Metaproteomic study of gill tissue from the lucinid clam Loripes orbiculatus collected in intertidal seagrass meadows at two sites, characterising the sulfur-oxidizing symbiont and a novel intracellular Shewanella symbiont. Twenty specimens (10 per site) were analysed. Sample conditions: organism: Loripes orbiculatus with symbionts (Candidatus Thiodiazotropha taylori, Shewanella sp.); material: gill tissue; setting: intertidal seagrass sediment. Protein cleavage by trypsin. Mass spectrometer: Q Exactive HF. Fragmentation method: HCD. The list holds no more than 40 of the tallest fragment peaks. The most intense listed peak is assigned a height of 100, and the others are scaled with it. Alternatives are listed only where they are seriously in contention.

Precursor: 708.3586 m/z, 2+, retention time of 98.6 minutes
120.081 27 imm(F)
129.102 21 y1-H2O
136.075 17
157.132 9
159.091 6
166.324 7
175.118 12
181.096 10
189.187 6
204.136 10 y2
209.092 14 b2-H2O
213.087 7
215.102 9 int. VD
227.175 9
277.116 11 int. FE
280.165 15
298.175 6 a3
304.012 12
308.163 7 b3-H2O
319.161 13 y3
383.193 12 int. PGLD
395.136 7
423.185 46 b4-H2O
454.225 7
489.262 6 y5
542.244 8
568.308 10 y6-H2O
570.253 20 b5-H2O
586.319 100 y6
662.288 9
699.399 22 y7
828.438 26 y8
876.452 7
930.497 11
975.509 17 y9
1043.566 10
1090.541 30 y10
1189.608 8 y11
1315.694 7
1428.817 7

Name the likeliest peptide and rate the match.
1. EPVDFELPGLDGK [very strong]